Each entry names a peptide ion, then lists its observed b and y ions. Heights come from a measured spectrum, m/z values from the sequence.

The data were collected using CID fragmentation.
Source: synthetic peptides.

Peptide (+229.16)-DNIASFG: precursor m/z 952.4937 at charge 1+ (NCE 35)
345.197 (26) (b1), 459.240 (56) (b2), 494.261 (1) (y5), 572.324 (84) (b3), 608.304 (4) (y6), 643.361 (100) (b4), 730.393 (96) (b5), 877.462 (88) (b6)

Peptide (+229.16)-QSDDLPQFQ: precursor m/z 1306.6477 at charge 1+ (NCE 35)
445.261 (3) (b2), 519.256 (4) (y4), 560.288 (21) (b3), 632.340 (2) (y5), 675.315 (100) (b4), 788.399 (81) (b5), 885.452 (4) (b6), 949.426 (2) (y8), 1013.510 (27) (b7), 1160.578 (60) (b8)

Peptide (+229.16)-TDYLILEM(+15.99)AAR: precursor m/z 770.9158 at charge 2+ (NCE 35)
331.218 (13) (b1), 446.245 (100) (b2), 464.229 (15) (y4), 593.271 (8) (y5), 609.308 (21) (b3), 706.355 (38) (y6), 722.392 (44) (b4), 819.439 (13) (y7), 835.476 (59) (b5), 932.523 (10) (y8)
948.560 (31) (b6), 1077.603 (51) (b7), 1095.587 (62) (y9), 1210.614 (10) (y10), 1224.638 (5) (b8), 1295.675 (8) (b9), 1366.713 (18) (b10)

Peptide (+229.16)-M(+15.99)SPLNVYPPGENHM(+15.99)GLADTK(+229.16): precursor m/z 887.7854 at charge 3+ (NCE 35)
376.276 (5) (y1), 377.206 (2) (b1), 464.238 (2) (b2), 477.323 (22) (y2), 559.297 (5) (y8^2), 592.350 (5) (y3), 616.319 (2) (y9^2), 663.387 (12) (y4), 674.374 (2) (b4), 709.351 (2) (y11^2)
757.877 (5) (y12^2), 776.472 (5) (y5), 788.417 (12) (b5), 806.404 (100) (y13^2), 833.493 (18) (y6), 841.414 (8) (b13^2), 914.932 (8) (b14^2), 980.528 (5) (y7), 999.984 (8) (b16^2), 1035.503 (5) (b17^2)
1050.549 (55) (b7), 1093.016 (10) (b18^2), 1099.559 (2) (y18^2), 1117.587 (2) (y8), 1143.540 (2) (b19^2), 1514.747 (5) (y12), 1611.800 (5) (y13)

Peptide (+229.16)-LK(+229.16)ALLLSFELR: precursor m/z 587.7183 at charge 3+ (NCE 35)
175.119 (3) (y1), 288.203 (33) (y2), 343.254 (3) (b1), 350.760 (7) (b2^2), 386.278 (11) (b3^2), 417.246 (1) (y3), 442.820 (35) (b4^2), 499.362 (40) (b5^2), 531.321 (1) (y9^2), 555.904 (35) (b6^2)
564.314 (5) (y4), 599.420 (19) (b7^2), 651.346 (11) (y5), 672.955 (17) (b8^2), 700.512 (1) (b2), 709.950 (10) (y10^2), 737.476 (100) (b9^2), 764.430 (8) (y6), 771.549 (1) (b3), 794.018 (10) (b10^2)
877.514 (7) (y7), 884.633 (2) (b4), 990.598 (2) (y8), 997.717 (3) (b5), 1061.635 (2) (y9), 1110.802 (1) (b6)

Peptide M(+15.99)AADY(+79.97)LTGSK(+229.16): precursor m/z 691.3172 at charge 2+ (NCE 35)
219.080 (9) (b2), 290.117 (8) (b3), 376.276 (34) (y1), 405.144 (9) (b4), 463.308 (32) (y2), 489.249 (1) (y6^2), 520.329 (100) (y3), 546.762 (2) (y7^2), 582.281 (19) (y8^2), 617.800 (3) (y9^2)
621.377 (87) (y4), 648.174 (25) (b5), 734.461 (43) (y5), 761.258 (30) (b6), 862.305 (29) (b7), 919.327 (15) (b8), 977.491 (21) (y6), 1006.359 (12) (b9), 1092.518 (37) (y7), 1163.555 (18) (y8)

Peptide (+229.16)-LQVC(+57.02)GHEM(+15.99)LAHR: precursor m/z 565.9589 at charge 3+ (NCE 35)
175.119 (8) (y1), 312.178 (8) (y2), 383.215 (17) (y3), 455.222 (17) (y7^2), 462.750 (58) (b6^2), 471.313 (25) (b2), 496.299 (17) (y4), 527.271 (100) (b7^2), 570.381 (17) (b3), 600.789 (25) (b8^2)
643.334 (58) (y5), 657.331 (25) (b9^2), 692.849 (42) (b10^2), 730.412 (17) (b4), 761.379 (50) (b11^2), 772.377 (33) (y6), 787.433 (25) (b5)

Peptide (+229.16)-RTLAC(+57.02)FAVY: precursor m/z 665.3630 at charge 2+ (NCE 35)
281.150 (2) (y2), 416.239 (5) (b5^2), 489.773 (19) (b6^2), 525.292 (100) (b7^2), 574.826 (87) (b8^2), 600.403 (2) (b3), 831.471 (1) (b5), 978.539 (3) (b6), 1049.576 (15) (b7), 1148.645 (3) (b8)

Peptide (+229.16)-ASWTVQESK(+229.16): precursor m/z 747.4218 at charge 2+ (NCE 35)
301.207 (21) (b1), 360.708 (8) (y4^2), 376.276 (39) (y1), 388.239 (32) (b2), 463.308 (79) (y2), 574.319 (55) (b3), 592.350 (36) (y3), 597.322 (1) (y8^2), 675.366 (58) (b4), 720.409 (63) (y4)
774.435 (41) (b5), 819.477 (59) (y5), 902.493 (37) (b6), 920.525 (100) (y6), 1031.536 (76) (b7), 1106.604 (39) (y7), 1118.568 (31) (b8), 1193.636 (57) (y8)

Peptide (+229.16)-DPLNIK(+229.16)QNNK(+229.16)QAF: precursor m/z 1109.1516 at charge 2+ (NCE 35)
345.197 (4) (b1), 669.377 (3) (b4), 718.425 (1) (y8^2), 722.440 (2) (y4), 782.461 (3) (b5), 831.988 (2) (y10^2), 836.483 (2) (y5), 927.064 (4) (b10^2), 937.057 (100) (y12^2), 950.526 (3) (y6)
991.094 (11) (b11^2), 1026.612 (11) (b12^2), 1078.584 (6) (y7), 1139.719 (2) (b6), 1267.777 (2) (b7), 1381.820 (1) (b8), 1435.842 (5) (y8), 1495.863 (1) (b9), 1548.926 (1) (y9), 1662.969 (1) (y10)
1873.106 (7) (y12)

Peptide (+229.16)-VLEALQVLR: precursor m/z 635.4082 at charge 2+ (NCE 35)
288.203 (3) (y2), 329.239 (46) (b1), 387.271 (5) (y3), 414.751 (4) (y7^2), 442.323 (31) (b2), 515.330 (8) (y4), 571.365 (63) (b3), 628.414 (8) (y5), 642.402 (52) (b4), 699.451 (64) (y6)
755.486 (32) (b5), 828.494 (38) (y7), 883.545 (54) (b6), 941.578 (100) (y8), 982.613 (42) (b7), 1095.698 (28) (b8)

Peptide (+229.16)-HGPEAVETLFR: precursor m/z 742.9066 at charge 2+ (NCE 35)
322.187 (2) (y2), 361.195 (12) (b5^2), 367.229 (32) (b1), 410.729 (9) (b6^2), 418.237 (4) (y7^2), 424.251 (11) (b2), 435.271 (2) (y3), 475.251 (7) (b7^2), 521.303 (2) (b3), 525.775 (11) (b8^2)
531.285 (55) (y9^2), 536.319 (30) (y4), 559.796 (1) (y10^2), 582.317 (2) (b9^2), 650.346 (22) (b4), 655.851 (3) (b10^2), 665.362 (13) (y5), 721.383 (31) (b5), 764.430 (6) (y6), 820.451 (15) (b6)
835.467 (30) (y7), 949.494 (33) (b7), 964.510 (3) (y8), 1050.542 (4) (b8), 1061.563 (41) (y9), 1118.584 (100) (y10), 1163.626 (8) (b9), 1310.694 (19) (b10)